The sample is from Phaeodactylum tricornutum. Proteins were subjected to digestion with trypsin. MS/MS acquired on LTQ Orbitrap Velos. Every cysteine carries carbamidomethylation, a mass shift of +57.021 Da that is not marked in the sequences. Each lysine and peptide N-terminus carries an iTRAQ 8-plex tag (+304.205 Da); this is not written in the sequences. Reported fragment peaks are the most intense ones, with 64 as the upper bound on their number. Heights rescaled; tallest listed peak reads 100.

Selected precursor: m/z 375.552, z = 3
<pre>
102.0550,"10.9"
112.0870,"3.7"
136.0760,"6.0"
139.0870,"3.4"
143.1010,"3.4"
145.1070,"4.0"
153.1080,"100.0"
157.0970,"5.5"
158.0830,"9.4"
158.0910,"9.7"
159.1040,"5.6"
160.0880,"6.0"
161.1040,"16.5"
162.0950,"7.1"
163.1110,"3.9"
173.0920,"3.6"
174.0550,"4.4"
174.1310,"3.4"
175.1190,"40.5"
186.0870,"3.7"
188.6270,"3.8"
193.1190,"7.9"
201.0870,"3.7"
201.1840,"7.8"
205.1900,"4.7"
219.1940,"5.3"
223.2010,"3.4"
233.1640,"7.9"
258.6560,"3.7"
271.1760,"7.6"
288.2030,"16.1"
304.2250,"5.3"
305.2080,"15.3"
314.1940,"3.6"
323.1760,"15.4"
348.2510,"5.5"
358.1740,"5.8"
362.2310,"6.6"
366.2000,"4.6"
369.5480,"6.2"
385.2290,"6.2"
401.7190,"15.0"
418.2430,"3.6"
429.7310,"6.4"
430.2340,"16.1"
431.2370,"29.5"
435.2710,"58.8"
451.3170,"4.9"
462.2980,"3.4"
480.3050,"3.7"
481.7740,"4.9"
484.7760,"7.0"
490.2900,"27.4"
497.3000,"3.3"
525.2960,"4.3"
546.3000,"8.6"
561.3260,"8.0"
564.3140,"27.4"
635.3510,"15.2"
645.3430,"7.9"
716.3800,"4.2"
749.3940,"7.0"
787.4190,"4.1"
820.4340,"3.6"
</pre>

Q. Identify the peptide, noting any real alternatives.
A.
#1 ANAEFIR (99%)

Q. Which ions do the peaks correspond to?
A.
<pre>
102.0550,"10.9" imm. E
112.0870,"3.7" imm. R-NH3
136.0760,"6.0" n/a
139.0870,"3.4" n/a
143.1010,"3.4" n/a
145.1070,"4.0" n/a
153.1080,"100.0" n/a
157.0970,"5.5" n/a
158.0830,"9.4" n/a
158.0910,"9.7" y1-NH3
159.1040,"5.6" n/a
160.0880,"6.0" n/a
161.1040,"16.5" n/a
162.0950,"7.1" n/a
163.1110,"3.9" n/a
173.0920,"3.6" n/a
174.0550,"4.4" n/a
174.1310,"3.4" n/a
175.1190,"40.5" y1
186.0870,"3.7" n/a
188.6270,"3.8" n/a
193.1190,"7.9" n/a
201.0870,"3.7" n/a
201.1840,"7.8" n/a
205.1900,"4.7" n/a
219.1940,"5.3" n/a
223.2010,"3.4" n/a
233.1640,"7.9" n/a
258.6560,"3.7" n/a
271.1760,"7.6" y2-NH3
288.2030,"16.1" y2
304.2250,"5.3" n/a
305.2080,"15.3" n/a
314.1940,"3.6" n/a
323.1760,"15.4" n/a
348.2510,"5.5" a1
358.1740,"5.8" n/a
362.2310,"6.6" n/a
366.2000,"4.6" n/a
369.5480,"6.2" prec-H2O^3+
385.2290,"6.2" n/a
401.7190,"15.0" n/a
418.2430,"3.6" y3-NH3
429.7310,"6.4" n/a
430.2340,"16.1" n/a
431.2370,"29.5" n/a
435.2710,"58.8" y3
451.3170,"4.9" n/a
462.2980,"3.4" a2
480.3050,"3.7" n/a
481.7740,"4.9" n/a
484.7760,"7.0" n/a
490.2900,"27.4" b2
497.3000,"3.3" n/a
525.2960,"4.3" n/a
546.3000,"8.6" y4-H2O
561.3260,"8.0" b3
564.3140,"27.4" y4
635.3510,"15.2" y5
645.3430,"7.9" n/a
716.3800,"4.2" n/a
749.3940,"7.0" y6
787.4190,"4.1" n/a
820.4340,"3.6" n/a
</pre>

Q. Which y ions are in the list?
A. y1, y2, y3, y4, y5 and y6.

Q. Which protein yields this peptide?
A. Acetyl-coa carboxylase (ACC1, B7G7S4), residues 136 to 142.

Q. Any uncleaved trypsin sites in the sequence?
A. Count: 0.

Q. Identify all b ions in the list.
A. b2 and b3.